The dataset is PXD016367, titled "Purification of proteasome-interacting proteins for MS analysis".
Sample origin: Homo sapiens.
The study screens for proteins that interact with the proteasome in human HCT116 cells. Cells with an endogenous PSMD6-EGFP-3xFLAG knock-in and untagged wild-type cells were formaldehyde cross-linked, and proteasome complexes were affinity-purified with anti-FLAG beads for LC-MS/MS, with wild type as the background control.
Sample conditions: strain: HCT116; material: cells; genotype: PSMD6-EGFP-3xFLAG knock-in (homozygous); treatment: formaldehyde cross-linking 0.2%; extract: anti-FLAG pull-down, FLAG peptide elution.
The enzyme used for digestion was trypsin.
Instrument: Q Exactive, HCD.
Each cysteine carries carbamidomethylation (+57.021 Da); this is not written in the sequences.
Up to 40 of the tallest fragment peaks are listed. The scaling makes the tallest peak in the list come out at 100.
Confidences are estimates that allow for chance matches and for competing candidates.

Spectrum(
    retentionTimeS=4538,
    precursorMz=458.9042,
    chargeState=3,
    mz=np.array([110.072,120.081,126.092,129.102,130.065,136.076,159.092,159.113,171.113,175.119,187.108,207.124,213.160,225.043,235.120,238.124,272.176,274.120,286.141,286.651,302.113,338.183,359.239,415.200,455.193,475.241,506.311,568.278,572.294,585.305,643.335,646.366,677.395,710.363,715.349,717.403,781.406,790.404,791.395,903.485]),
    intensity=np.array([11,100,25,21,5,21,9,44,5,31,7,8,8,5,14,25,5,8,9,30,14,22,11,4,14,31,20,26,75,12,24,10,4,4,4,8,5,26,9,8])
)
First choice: (ac)-KDWLFAPHYR (prob. 90%)
PTMs: acetylation on the N-terminus; Elemental formula: C67H91N17O15; Calculated monoisotopic mass: 1373.6881 Da; Intensity explained: 74%; Backbone bonds with an ion: 9 of 9
Marked peaks: 110.072 (imm(H)), 120.081 (imm(F)), 136.076 (imm(Y)), 159.092 (imm(W)), 171.113 (b1+), 175.119 (y1+), 207.124 (int PH-CO), 235.120 (int PH), 238.124 (y3++), 274.120 (int DW-CO), 286.141 (b2+), 286.651 (y4++), 302.113 (int DW), 338.183 (y2+), 415.200 (int DWL), 455.193 (b3-NH3+), 475.241 (y3+), 568.278 (b4-NH3+), 572.294 (y4+), 585.305 (b4+), 643.335 (y5+), 715.349 (b5-NH3+), 790.404 (y6+), 903.485 (y7+)